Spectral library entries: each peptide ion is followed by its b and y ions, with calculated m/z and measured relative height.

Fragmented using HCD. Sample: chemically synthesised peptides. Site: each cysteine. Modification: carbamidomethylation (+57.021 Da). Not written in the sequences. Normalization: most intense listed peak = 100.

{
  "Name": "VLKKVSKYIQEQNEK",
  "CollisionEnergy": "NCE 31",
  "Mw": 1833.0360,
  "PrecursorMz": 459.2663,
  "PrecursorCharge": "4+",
  "peaks": [[147.113,45,"y1"],[213.160,29,"b2"],[276.155,15,"y2"],[284.713,7,"b5^2"],[341.255,3,"b3"],[353.902,4,"b9^3"],[388.183,2,"y6^2"],[390.198,61,"y3"],[392.276,5,"b7^2"],[396.589,6,"b10^3"],[439.603,10,"b11^3"],[444.725,3,"y7^2"],[469.350,16,"b4"],[473.808,14,"b8^2"],[482.289,4,"b12^3"],[498.603,5,"y12^3"],[518.257,38,"y4"],[520.303,2,"b13^3"],[530.350,16,"b9^2"],[541.302,64,"y13^3"],[568.418,6,"b5"],[578.996,100,"y14^3"],[590.304,7,"y9^2"],[594.379,17,"b10^2"],[633.820,22,"y10^2"],[647.299,69,"y5"],[658.900,14,"b11^2"],[683.354,27,"y11^2"],[722.930,3,"b12^2"],[747.402,63,"y12^2"],[775.358,20,"y6"],[779.951,5,"b13^2"],[783.545,3,"b7"],[811.449,5,"y13^2"],[888.442,8,"y7"],[1051.505,7,"y8"]]
}

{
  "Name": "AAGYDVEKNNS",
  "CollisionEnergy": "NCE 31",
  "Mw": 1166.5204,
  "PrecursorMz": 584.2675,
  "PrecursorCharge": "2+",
  "peaks": [[106.050,7,"y1"],[143.081,87,"b2"],[200.103,55,"b3"],[220.093,11,"y2"],[334.136,11,"y3"],[363.166,14,"b4"],[462.231,46,"y4"],[474.725,3,"b9^2"],[478.193,18,"b5"],[484.720,5,"y8^2"],[531.746,6,"b10^2"],[548.749,2,"y10^2"],[577.262,9,"b6"],[591.273,61,"y5"],[690.342,46,"y6"],[706.304,5,"b7"],[805.369,100,"y7"],[834.399,4,"b8"],[948.442,16,"b9"],[968.432,16,"y8"],[1025.453,54,"y9"],[1062.485,3,"b10"],[1096.491,4,"y10"]]
}

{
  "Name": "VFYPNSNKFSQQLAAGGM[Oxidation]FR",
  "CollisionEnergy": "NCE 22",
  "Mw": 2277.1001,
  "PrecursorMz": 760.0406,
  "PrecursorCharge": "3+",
  "peaks": [[247.144,51,"b2"],[322.187,2,"y2"],[363.174,2,"y7^2"],[410.207,29,"b3"],[419.716,2,"y8^2"],[469.223,1,"y3"],[483.745,3,"y9^2"],[507.260,1,"b4"],[526.244,6,"y4"],[547.774,2,"y10^2"],[583.266,39,"y5"],[591.290,2,"y11^2"],[621.303,2,"b5"],[654.303,45,"y6"],[656.820,3,"b11^2"],[708.335,2,"b6"],[720.849,20,"b12^2"],[725.340,59,"y7"],[728.872,2,"y13^2"],[777.391,23,"b13^2"],[785.893,2,"y14^2"],[812.910,16,"b14^2"],[822.378,1,"b7"],[829.409,2,"y15^2"],[838.424,15,"y8"],[848.428,9,"b15^2"],[876.939,1,"b16^2"],[886.431,5,"y16^2"],[934.957,100,"y17^2"],[966.483,4,"y9"],[1016.489,23,"y18^2"],[1097.542,1,"b9"],[1184.573,2,"b10"],[1312.632,2,"b11"],[1440.691,1,"b12"]]
}

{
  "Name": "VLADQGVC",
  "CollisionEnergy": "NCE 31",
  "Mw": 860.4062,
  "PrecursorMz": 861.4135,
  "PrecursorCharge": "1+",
  "peaks": [[179.048,100,"y1"],[213.160,92,"b2"],[278.117,40,"y2"],[284.197,32,"b3"],[335.138,21,"y3"],[399.224,47,"b4"],[463.197,33,"y4"],[527.282,22,"b5"],[578.224,7,"y5"],[584.304,81,"b6"],[649.261,11,"y6"],[683.372,29,"b7"]]
}

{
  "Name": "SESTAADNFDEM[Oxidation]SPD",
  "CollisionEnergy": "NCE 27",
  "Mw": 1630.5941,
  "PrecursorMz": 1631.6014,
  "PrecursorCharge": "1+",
  "peaks": [[231.098,9,"y2"],[465.165,13,"y4"],[547.236,9,"b6"],[594.208,11,"y5"],[662.263,9,"b7"],[709.234,17,"y6"],[776.306,11,"b8"],[856.303,38,"y7"],[923.374,73,"b9"],[970.346,36,"y8"],[1038.401,56,"b10"],[1085.373,28,"y9"],[1156.410,40,"y10"],[1167.444,57,"b11"],[1227.447,19,"y11"],[1314.479,63,"b12"],[1328.495,13,"y12"],[1401.511,100,"b13"],[1415.527,22,"y13"]]
}

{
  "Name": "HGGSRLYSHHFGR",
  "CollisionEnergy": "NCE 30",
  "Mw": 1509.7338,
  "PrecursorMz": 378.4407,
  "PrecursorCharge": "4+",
  "peaks": [[175.119,18,"y1"],[195.088,10,"b2"],[232.140,22,"y2"],[248.125,3,"b5^2"],[258.638,70,"y4^2"],[304.667,2,"b6^2"],[327.167,5,"y5^2"],[370.683,3,"y6^2"],[378.185,2,"b10^3"],[379.209,100,"y3"],[386.198,6,"b7^2"],[429.714,14,"b8^2"],[439.558,2,"y11^3"],[452.215,5,"y7^2"],[458.566,18,"y12^3"],[498.244,13,"b9^2"],[516.268,29,"y4"],[653.327,2,"y5"],[740.359,2,"y6"],[771.390,4,"b7"],[858.422,21,"b8"]]
}

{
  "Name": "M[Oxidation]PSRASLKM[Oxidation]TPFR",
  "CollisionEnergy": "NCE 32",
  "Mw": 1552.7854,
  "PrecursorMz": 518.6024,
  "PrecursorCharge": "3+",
  "peaks": [[175.119,25,"y1"],[210.124,2,"y3^2"],[244.618,2,"b4^2"],[245.095,5,"b2"],[280.136,4,"b5^2"],[322.187,5,"y2"],[323.652,15,"b6^2"],[334.165,5,"y5^2"],[380.195,2,"b7^2"],[398.213,23,"y6^2"],[419.240,88,"y3"],[444.242,21,"b8^2"],[454.755,5,"y7^2"],[498.271,2,"y8^2"],[517.760,12,"b9^2"],[520.288,80,"y4"],[533.789,2,"y9^2"],[568.284,6,"b10^2"],[611.840,2,"y10^2"],[646.298,24,"b6"],[655.356,20,"y11^2"],[667.323,100,"y5"],[703.882,76,"y12^2"],[759.382,61,"b7"],[795.418,17,"y6"],[887.477,26,"b8"]]
}

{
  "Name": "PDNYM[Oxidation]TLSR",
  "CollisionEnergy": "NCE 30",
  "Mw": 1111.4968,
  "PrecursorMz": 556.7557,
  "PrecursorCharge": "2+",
  "peaks": [[175.119,28,"y1"],[213.087,84,"b2"],[262.151,28,"y2"],[327.130,57,"b3"],[375.235,15,"y3"],[393.694,3,"y6^2"],[476.283,53,"y4"],[490.193,13,"b4"],[623.318,50,"y5"],[637.229,3,"b5"],[786.381,38,"y6"],[900.424,73,"y7"],[1015.451,100,"y8"]]
}

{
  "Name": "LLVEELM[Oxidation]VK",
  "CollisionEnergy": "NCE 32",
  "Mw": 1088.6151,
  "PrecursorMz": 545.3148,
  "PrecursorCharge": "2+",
  "peaks": [[147.113,11,"y1"],[227.175,82,"b2"],[246.181,6,"y2"],[318.175,1,"y5^2"],[326.244,4,"b3"],[393.217,13,"y3"],[432.231,5,"y7^2"],[455.286,2,"b4"],[506.301,16,"y4"],[635.343,34,"y5"],[764.386,59,"y6"],[844.448,1,"b7"],[863.454,100,"y7"],[976.538,14,"y8"]]
}

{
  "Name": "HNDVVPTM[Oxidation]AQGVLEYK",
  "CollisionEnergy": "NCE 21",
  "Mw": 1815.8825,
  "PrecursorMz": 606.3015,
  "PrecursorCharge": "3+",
  "peaks": [[147.113,4,"y1"],[252.109,3,"b2"],[283.140,1,"b5^2"],[310.176,11,"y2"],[331.666,3,"b6^2"],[367.136,1,"b3"],[382.190,3,"b7^2"],[418.729,3,"y7^2"],[439.219,6,"y3"],[454.248,4,"y8^2"],[455.708,5,"b8^2"],[466.204,12,"b4"],[491.227,5,"b9^2"],[527.766,9,"y9^2"],[552.303,9,"y4"],[555.256,2,"b10^2"],[565.273,100,"b5"],[578.289,3,"y10^2"],[583.767,9,"b11^2"],[626.816,76,"y11^2"],[633.301,5,"b12^2"],[651.371,3,"y5"],[676.350,3,"y12^2"],[689.843,3,"b13^2"],[708.393,30,"y6"],[754.364,3,"b14^2"],[763.373,7,"b7"],[836.451,12,"y7"],[907.488,19,"y8"],[910.409,5,"b8"],[981.446,3,"b9"],[1054.524,7,"y9"],[1155.571,3,"y10"],[1252.624,3,"y11"]]
}

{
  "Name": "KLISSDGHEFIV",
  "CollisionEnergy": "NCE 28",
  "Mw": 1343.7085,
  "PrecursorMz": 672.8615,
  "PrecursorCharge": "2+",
  "peaks": [[118.086,2,"y1"],[231.170,8,"y2"],[242.186,7,"b2"],[355.270,8,"b3"],[378.239,1,"y3"],[419.725,7,"b8^2"],[442.302,2,"b4"],[484.246,62,"b9^2"],[557.780,100,"b10^2"],[614.322,54,"b11^2"],[644.361,5,"b6"],[701.362,3,"y6"],[816.389,1,"y7"],[838.442,7,"b8"],[903.421,2,"y8"],[967.484,10,"b9"],[990.453,9,"y9"],[1103.537,10,"y10"],[1114.553,8,"b10"],[1216.621,4,"y11"]]
}

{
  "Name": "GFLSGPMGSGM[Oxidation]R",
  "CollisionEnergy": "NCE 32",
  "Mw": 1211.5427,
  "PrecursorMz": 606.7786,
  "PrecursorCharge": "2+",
  "peaks": [[175.119,7,"y1"],[205.097,71,"b2"],[318.181,30,"b3"],[322.154,1,"y2"],[376.165,50,"y7^2"],[379.176,7,"y3"],[404.676,19,"y8^2"],[405.213,11,"b4"],[448.192,11,"y9^2"],[462.235,5,"b5"],[466.208,10,"y4"],[504.734,10,"y10^2"],[523.229,43,"y5"],[654.270,13,"y6"],[751.323,58,"y7"],[808.344,70,"y8"],[895.376,100,"y9"],[1008.460,13,"y10"]]
}

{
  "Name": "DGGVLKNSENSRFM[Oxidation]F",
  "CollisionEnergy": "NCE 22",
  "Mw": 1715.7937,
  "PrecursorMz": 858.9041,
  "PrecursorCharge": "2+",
  "peaks": [[230.077,5,"b3"],[313.122,4,"y2"],[329.146,25,"b4"],[442.230,20,"b5"],[460.190,4,"y3"],[570.325,6,"b6"],[629.313,5,"b12^2"],[638.293,13,"y10^2"],[684.367,8,"b7"],[694.835,30,"y11^2"],[702.847,7,"b13^2"],[703.323,7,"y5"],[744.369,7,"y12^2"],[771.400,4,"b8"],[772.880,7,"y13^2"],[776.365,23,"b14^2"],[801.391,100,"y14^2"],[817.366,10,"y6"],[900.442,6,"b9"],[946.409,4,"y7"],[1033.441,12,"y8"],[1147.484,29,"y9"],[1257.618,2,"b12"],[1275.579,10,"y10"],[1388.663,5,"y11"]]
}